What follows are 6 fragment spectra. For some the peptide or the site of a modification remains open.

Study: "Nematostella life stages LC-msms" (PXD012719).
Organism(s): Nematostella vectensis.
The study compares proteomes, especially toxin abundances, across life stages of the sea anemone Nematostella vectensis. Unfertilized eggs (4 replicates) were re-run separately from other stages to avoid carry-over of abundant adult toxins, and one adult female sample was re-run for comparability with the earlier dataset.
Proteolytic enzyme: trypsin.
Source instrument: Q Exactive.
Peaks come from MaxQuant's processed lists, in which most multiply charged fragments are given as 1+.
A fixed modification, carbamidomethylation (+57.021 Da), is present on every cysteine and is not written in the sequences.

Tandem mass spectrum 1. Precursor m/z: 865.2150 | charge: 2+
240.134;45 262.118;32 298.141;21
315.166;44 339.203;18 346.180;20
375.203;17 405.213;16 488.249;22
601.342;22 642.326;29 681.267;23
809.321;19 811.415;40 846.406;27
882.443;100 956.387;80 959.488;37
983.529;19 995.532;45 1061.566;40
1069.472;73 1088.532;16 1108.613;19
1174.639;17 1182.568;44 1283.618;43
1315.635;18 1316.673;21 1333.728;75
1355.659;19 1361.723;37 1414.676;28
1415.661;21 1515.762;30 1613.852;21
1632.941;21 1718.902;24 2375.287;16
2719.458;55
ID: not identified
Measured neutral mass: 1728.415 Da

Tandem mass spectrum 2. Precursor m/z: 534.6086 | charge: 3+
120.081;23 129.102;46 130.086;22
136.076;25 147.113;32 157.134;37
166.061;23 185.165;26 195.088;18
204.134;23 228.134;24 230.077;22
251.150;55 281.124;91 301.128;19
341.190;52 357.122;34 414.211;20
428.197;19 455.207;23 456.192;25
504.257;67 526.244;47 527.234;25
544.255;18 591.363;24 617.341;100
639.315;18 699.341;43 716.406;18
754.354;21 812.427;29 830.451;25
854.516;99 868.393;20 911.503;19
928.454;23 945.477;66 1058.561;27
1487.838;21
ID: none found
Measured neutral mass: 1600.804 Da

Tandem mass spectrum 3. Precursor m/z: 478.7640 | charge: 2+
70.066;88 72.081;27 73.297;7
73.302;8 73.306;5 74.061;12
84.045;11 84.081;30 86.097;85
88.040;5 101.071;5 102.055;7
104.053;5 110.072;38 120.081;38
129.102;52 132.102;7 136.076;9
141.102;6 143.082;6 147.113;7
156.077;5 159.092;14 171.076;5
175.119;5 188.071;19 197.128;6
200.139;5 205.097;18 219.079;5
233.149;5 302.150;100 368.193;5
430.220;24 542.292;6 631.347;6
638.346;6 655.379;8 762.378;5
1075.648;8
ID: unassigned
Measured neutral mass: 955.513 Da

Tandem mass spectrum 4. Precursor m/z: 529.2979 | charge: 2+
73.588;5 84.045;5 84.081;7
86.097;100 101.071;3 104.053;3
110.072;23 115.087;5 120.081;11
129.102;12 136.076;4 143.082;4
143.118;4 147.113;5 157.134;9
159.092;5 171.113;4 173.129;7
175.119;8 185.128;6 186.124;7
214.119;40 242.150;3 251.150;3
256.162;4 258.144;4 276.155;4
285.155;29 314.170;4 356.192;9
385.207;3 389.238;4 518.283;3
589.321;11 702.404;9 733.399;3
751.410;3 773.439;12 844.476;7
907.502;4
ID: no confident match
Measured neutral mass: 1056.581 Da

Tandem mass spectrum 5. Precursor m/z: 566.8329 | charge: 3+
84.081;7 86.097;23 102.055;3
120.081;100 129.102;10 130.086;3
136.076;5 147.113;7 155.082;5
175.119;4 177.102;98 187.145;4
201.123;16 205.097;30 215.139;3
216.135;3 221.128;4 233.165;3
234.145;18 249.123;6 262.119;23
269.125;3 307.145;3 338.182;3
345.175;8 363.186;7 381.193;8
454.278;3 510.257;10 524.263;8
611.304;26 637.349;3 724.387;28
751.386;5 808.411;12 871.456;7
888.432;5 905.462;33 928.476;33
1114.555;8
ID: unknown
Measured neutral mass: 1697.477 Da

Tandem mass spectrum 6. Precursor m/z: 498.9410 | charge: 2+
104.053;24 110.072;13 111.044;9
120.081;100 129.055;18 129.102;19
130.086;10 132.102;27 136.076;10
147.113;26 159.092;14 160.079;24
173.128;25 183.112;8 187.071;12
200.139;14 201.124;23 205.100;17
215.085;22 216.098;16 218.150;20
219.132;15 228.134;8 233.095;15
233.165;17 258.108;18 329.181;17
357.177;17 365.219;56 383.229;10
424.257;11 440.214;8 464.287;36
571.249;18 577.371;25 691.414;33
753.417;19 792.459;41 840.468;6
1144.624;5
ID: unknown
Measured neutral mass: 995.867 Da